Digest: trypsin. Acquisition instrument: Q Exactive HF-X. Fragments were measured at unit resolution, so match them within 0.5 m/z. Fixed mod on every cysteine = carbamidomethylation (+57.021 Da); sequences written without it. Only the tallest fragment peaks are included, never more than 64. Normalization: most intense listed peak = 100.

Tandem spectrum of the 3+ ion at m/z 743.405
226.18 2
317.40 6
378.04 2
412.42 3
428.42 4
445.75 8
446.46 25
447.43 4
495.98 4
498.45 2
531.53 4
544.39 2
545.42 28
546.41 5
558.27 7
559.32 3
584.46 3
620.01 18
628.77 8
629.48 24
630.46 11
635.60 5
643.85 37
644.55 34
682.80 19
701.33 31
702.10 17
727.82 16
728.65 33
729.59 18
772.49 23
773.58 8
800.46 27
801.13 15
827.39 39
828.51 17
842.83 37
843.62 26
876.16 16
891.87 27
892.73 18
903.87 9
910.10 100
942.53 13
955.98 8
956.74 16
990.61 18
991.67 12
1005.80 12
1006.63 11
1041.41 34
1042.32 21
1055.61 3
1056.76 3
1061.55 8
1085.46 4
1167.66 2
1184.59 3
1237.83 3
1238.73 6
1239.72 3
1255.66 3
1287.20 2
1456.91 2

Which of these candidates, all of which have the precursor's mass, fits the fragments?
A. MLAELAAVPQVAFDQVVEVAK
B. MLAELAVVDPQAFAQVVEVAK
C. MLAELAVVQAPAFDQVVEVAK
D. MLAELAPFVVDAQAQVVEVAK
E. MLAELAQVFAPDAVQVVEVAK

Option: B; peptide: MLAELAVVDPQAFAQVVEVAK. How many b and y ions does each candidate match? 11 for A, 24 for B, 15 for C, 14 for D and 12 for E.

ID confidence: secure, 99%
Identified fragments: y3 at 317.40; y4-H2O at 428.42; y4 at 446.46; y4 iso1 at 447.43; y9++ at 495.98; y10++ at 531.53; y5 at 545.42; y5 iso1 at 546.41; b5 at 558.27; b11++ at 584.46; b12++ at 620.01; b6 at 629.48; b6 iso1 at 630.46; y12++ at 643.85; y6 at 644.55; y13++ at 701.33; b7 at 728.65; b7 iso1 at 729.59; y7 at 772.49; y7 iso1 at 773.58; y15++ at 800.46; b8 at 827.39; b8 iso1 at 828.51; b16++ at 842.83; b9 at 942.53; b18++ at 956.74; y9 at 990.61; y9 iso1 at 991.67; b20++ at 1041.41; y10 at 1061.55; b11 at 1167.66; b12 at 1238.73; b12 iso1 at 1239.72; b14 at 1456.91